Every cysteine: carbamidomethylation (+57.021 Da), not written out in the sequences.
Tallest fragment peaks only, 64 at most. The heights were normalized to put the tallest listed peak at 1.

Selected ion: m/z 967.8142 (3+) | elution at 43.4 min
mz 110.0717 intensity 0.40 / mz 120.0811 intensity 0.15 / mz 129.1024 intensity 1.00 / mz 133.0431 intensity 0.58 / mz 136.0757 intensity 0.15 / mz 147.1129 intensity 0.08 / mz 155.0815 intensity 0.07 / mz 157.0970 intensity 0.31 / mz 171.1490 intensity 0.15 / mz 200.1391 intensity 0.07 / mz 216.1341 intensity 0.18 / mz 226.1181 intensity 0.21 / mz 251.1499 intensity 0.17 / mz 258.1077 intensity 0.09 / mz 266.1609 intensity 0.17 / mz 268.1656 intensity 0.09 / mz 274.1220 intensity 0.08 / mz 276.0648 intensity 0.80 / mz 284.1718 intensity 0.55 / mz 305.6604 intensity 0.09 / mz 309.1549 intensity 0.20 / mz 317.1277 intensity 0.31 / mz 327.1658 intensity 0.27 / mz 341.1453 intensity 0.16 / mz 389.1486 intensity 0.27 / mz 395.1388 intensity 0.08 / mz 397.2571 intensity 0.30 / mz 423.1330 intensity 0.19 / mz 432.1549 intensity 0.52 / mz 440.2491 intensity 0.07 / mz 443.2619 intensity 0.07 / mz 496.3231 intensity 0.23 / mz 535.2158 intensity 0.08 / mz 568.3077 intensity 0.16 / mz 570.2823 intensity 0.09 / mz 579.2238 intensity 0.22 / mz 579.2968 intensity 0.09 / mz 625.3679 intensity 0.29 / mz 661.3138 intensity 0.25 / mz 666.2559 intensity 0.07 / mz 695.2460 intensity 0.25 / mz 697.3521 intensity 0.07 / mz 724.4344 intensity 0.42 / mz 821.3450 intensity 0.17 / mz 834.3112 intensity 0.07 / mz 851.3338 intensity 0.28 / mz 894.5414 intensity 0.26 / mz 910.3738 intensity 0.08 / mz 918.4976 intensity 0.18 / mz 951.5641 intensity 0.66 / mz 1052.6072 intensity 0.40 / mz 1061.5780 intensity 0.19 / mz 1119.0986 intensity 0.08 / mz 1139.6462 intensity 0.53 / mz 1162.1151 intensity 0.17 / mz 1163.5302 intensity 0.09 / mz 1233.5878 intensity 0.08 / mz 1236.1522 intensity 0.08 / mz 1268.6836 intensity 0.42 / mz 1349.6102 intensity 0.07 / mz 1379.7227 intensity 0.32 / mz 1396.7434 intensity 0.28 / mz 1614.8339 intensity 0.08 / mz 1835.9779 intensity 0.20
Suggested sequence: (carb)-ICDFSNASKPQTIQESTGGIVEVLHK (high, 90%)
Modifications: carbamylation on the N-terminus; Formula: C124H201N35O43S; Calculated mass: 2900.4338 Da; Share of listed intensity explained: 81%; Cleavages seen: 20 of 25; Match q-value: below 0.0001; Source protein: Peroxisomal multifunctional enzyme type 2 (Hsd17b4, P51660); Precursor neutral mass: 2900.421 Da
What each peak is:
mz 110.0717 intensity 0.40 (immonium H) / mz 120.0811 intensity 0.15 (immonium F) / mz 129.1024 intensity 1.00 (a1) / mz 133.0431 intensity 0.58 (immonium C(cam)) / mz 136.0757 intensity 0.15 (none) / mz 147.1129 intensity 0.08 (y1) / mz 155.0815 intensity 0.07 (none) / mz 157.0970 intensity 0.31 (b1) / mz 171.1490 intensity 0.15 (none) / mz 200.1391 intensity 0.07 (none) / mz 216.1341 intensity 0.18 (int. SK) / mz 226.1181 intensity 0.21 (int. PQ) / mz 251.1499 intensity 0.17 (int. LH) / mz 258.1077 intensity 0.09 (int. QE) / mz 266.1609 intensity 0.17 (y2-H2O) / mz 268.1656 intensity 0.09 (none) / mz 274.1220 intensity 0.08 (none) / mz 276.0648 intensity 0.80 (int. CD) / mz 284.1718 intensity 0.55 (y2) / mz 305.6604 intensity 0.09 (none) / mz 309.1549 intensity 0.20 (int. PQT-H2O) / mz 317.1277 intensity 0.31 (b2) / mz 327.1658 intensity 0.27 (int. PQT) / mz 341.1453 intensity 0.16 (none) / mz 389.1486 intensity 0.27 (none) / mz 395.1388 intensity 0.08 (none) / mz 397.2571 intensity 0.30 (y3) / mz 423.1330 intensity 0.19 (int. CDF) / mz 432.1549 intensity 0.52 (b3) / mz 440.2491 intensity 0.07 (int. PQTI) / mz 443.2619 intensity 0.07 (none) / mz 496.3231 intensity 0.23 (y4) / mz 535.2158 intensity 0.08 (none) / mz 568.3077 intensity 0.16 (int. PQTIQ) / mz 570.2823 intensity 0.09 (none) / mz 579.2238 intensity 0.22 (b4) / mz 579.2968 intensity 0.09 (none) / mz 625.3679 intensity 0.29 (y5) / mz 661.3138 intensity 0.25 (none) / mz 666.2559 intensity 0.07 (b5) / mz 695.2460 intensity 0.25 (none) / mz 697.3521 intensity 0.07 (int. PQTIQE) / mz 724.4344 intensity 0.42 (y6) / mz 821.3450 intensity 0.17 (none) / mz 834.3112 intensity 0.07 (b7-NH3) / mz 851.3338 intensity 0.28 (b7) / mz 894.5414 intensity 0.26 (y8) / mz 910.3738 intensity 0.08 (none) / mz 918.4976 intensity 0.18 (y17++) / mz 951.5641 intensity 0.66 (y9) / mz 1052.6072 intensity 0.40 (y10) / mz 1061.5780 intensity 0.19 (y20++) / mz 1119.0986 intensity 0.08 (none) / mz 1139.6462 intensity 0.53 (y11) / mz 1162.1151 intensity 0.17 (y22++) / mz 1163.5302 intensity 0.09 (none) / mz 1233.5878 intensity 0.08 (none) / mz 1236.1522 intensity 0.08 (none) / mz 1268.6836 intensity 0.42 (y12) / mz 1349.6102 intensity 0.07 (none) / mz 1379.7227 intensity 0.32 (y13-NH3) / mz 1396.7434 intensity 0.28 (y13) / mz 1614.8339 intensity 0.08 (none) / mz 1835.9779 intensity 0.20 (y17)

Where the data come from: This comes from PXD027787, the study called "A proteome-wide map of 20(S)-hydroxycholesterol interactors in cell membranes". Species sampled: Mus musculus. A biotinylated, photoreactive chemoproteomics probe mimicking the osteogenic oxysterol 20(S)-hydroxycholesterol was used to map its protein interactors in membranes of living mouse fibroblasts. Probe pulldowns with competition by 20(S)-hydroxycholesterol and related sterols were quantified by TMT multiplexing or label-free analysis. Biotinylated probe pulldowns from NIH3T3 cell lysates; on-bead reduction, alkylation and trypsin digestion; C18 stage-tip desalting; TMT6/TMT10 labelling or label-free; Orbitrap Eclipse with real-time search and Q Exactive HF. Experimental condition: strain: NIH3T3; material: cell lysate; extract: biotinylated 20(S)-hydroxycholesterol probe pulldown. Cleaved with trypsin. Fragmentation = HCD.